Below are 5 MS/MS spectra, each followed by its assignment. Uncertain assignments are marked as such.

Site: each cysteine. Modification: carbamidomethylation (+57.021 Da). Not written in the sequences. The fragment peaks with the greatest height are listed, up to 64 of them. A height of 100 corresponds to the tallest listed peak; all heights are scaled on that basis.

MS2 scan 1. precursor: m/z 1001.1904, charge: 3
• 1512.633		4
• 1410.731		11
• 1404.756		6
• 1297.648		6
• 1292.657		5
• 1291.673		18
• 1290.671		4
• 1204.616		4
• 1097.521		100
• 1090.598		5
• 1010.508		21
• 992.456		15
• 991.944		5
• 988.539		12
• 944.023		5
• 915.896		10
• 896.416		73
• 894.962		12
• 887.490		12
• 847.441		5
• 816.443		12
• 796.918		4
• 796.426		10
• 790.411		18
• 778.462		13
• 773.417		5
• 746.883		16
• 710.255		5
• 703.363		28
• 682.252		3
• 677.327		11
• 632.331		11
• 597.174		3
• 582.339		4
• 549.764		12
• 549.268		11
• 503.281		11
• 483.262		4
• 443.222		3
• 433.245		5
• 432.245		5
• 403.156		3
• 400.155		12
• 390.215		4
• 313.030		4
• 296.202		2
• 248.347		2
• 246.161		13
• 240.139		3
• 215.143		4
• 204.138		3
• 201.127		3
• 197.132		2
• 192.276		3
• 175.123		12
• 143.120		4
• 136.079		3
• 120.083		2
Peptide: VPGGDLAKVQRAVCM[Oxidation]LSNTTAIAEAWAR - fairly confident, 90%
PTMs: oxidation on M15 | Monoisotopic mass: 3000.5273 Da
Marked peaks: [(175.123, "y_1"), (197.132, "b_2"), (246.161, "y_2"), (432.245, "y_3"), (503.281, "y_4"), (632.331, "y_5"), (703.363, "y_6"), (887.490, "y_8"), (988.539, "y_9"), (1010.508, "y_18-17^2"), (1290.671, "y_12")]

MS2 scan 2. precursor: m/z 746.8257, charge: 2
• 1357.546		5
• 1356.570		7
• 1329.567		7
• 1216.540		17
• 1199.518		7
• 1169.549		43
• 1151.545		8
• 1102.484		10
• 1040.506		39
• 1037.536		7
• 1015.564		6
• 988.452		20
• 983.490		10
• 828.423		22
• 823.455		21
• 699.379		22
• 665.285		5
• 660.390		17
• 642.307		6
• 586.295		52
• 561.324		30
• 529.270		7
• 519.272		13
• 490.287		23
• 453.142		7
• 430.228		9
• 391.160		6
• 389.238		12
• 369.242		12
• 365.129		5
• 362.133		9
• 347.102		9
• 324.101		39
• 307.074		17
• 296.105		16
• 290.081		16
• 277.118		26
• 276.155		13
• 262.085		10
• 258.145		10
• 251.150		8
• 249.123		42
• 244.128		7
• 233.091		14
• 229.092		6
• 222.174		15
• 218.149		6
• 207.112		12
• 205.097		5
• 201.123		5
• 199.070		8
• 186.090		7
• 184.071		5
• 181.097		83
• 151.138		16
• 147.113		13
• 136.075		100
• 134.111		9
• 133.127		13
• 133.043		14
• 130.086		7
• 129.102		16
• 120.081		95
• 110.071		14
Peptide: YCEGCYVATLEK - confident, 99%
PTMs: only the fixed ones | Monoisotopic mass: 1491.6374 Da
Marked peaks: [(129.102, "y_1-18"), (130.086, "y_1-17"), (133.043, "C(cam) immonium"), (136.075, "Y immonium"), (147.113, "y_1"), (258.145, "y_2-18"), (276.155, "y_2"), (296.105, "a_2"), (324.101, "b_2"), (347.102, "int CEG"), (389.238, "y_3"), (453.142, "b_3"), (490.287, "y_4"), (561.324, "y_5"), (660.390, "y_6"), (823.455, "y_7"), (983.490, "y_8"), (1040.506, "y_9"), (1151.545, "y_10-18"), (1169.549, "y_10"), (1329.567, "y_11")]

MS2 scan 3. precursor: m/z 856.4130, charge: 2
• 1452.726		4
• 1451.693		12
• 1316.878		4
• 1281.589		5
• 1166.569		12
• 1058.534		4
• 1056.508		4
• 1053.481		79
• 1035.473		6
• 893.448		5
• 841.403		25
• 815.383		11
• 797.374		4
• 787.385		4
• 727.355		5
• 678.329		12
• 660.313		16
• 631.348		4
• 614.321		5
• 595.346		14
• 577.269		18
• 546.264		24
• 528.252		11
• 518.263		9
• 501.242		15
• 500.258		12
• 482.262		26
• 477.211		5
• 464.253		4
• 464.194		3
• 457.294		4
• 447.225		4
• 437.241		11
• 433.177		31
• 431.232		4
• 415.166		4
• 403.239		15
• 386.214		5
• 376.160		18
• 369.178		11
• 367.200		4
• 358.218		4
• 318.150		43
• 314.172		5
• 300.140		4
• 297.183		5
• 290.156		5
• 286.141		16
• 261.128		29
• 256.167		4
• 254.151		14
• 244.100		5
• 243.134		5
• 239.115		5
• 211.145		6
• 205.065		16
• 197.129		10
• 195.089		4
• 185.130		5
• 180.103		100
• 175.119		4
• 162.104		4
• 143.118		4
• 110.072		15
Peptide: IM[Oxidation]GLDLPDGGHLTHGY - confident, 99%
PTMs: oxidation on M2 | Monoisotopic mass: 1710.8036 Da
Marked peaks: [(110.072, "H immonium"), (197.129, "b_2-64"), (254.151, "b_3-64"), (261.128, "b_2"), (286.141, "int GLD"), (290.156, "a_3"), (300.140, "b_3-18"), (318.150, "b_3"), (376.160, "y_3"), (403.239, "a_4"), (431.232, "b_4"), (433.177, "int M[Oxidation]GLD"), (464.194, "int PDGGH"), (477.211, "y_4"), (482.262, "b_5-64"), (518.263, "a_5"), (528.252, "b_5-18"), (546.264, "b_5"), (595.346, "b_6-64"), (727.355, "y_6"), (841.403, "y_8"), (1035.473, "y_10-18"), (1053.481, "y_10"), (1058.534, "b_11-64"), (1166.569, "y_11"), (1281.589, "y_12"), (1451.693, "y_14")]

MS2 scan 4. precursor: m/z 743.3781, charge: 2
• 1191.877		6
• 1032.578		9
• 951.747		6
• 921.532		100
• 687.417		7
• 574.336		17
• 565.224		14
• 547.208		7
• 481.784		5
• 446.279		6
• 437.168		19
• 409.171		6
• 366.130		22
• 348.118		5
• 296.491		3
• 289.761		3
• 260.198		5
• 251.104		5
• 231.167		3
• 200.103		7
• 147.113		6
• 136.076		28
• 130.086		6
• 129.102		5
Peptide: YSDAQPHIQWLK - tentative, 50% or YSDAQPHIQWIK - tentative, 50%
Marked peaks (first sequence): [(129.102, "y_1-18"), (130.086, "y_1-17"), (136.076, "Y immonium"), (147.113, "y_1"), (200.103, "int AQ"), (251.104, "b_2"), (260.198, "y_2"), (348.118, "b_3-18"), (366.130, "b_3"), (409.171, "a_4"), (437.168, "b_4"), (446.279, "y_3"), (565.224, "b_5"), (574.336, "y_4"), (687.417, "y_5"), (921.532, "y_7")]

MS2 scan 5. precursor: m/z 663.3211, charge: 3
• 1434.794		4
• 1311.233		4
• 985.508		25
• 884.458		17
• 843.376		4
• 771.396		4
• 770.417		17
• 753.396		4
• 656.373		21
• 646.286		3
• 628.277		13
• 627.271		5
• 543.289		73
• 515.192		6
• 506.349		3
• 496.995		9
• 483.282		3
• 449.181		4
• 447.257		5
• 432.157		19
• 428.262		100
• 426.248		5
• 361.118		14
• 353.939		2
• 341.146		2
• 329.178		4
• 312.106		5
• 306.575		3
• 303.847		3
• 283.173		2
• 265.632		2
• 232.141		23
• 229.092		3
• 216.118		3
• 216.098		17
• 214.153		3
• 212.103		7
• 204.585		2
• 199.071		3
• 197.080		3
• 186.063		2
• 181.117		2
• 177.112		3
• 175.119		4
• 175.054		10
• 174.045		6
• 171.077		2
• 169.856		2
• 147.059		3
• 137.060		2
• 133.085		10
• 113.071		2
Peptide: [Carbamyl]-CADATLSQITNNIDPVGR - fairly confident, 90%
PTMs: carbamylation on the N-terminus | Monoisotopic mass: 1986.9429 Da
Marked peaks: [(175.119, "y_1"), (216.098, "int SQ"), (229.092, "int NN"), (232.141, "y_2"), (428.262, "y_4"), (543.289, "y_5"), (656.373, "y_6"), (753.396, "y_7-17"), (770.417, "y_7"), (884.458, "y_8"), (985.508, "y_9")]

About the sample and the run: The origin of the sample is Homo sapiens. Fragmentation was carried out by HCD.